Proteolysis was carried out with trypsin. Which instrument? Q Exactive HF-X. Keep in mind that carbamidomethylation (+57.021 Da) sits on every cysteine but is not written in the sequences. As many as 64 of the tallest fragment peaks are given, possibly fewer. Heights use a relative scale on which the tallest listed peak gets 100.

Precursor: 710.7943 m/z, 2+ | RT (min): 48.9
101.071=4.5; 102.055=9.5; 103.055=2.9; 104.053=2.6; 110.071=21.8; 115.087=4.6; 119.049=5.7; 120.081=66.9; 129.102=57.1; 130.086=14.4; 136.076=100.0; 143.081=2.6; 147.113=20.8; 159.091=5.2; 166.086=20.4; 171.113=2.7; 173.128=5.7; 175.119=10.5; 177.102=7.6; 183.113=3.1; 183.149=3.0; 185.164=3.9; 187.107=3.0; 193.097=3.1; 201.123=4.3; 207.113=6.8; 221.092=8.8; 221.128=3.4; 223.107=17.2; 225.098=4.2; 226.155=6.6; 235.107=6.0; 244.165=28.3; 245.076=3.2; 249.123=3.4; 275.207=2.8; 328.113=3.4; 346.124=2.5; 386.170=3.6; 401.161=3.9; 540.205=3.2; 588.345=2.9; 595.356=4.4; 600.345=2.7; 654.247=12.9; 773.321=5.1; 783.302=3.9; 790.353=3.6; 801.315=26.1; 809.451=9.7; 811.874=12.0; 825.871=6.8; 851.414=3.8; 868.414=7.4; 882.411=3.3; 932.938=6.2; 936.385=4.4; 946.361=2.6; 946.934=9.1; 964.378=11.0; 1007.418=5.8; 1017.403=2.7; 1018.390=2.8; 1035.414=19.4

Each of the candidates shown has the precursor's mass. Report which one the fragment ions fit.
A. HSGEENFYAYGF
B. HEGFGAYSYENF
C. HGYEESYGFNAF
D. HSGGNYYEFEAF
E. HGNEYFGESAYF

Option A. Compare the matched b and y ions: 10 for A, 1 for B, 1 for C, 2 for D and 1 for E.

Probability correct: 0.99
Peak annotations:
ion	m/z
imm(E)	102.055
imm(H)	110.071
imm(F)	120.081
imm(Y)	136.076
y1	166.086
internal YG-CO	193.097
internal YA-CO	207.113
internal YG	221.092
y2	223.107
b2	225.098
internal YA	235.107
y3	386.170
b7^2	401.161
b5	540.205
b6	654.247
a7	773.321
b7-H2O	783.302
b7	801.315
a8	936.385
b8-H2O	946.361
b8	964.378
a9	1007.418
b9-H2O	1017.403
b9-NH3	1018.390
b9	1035.414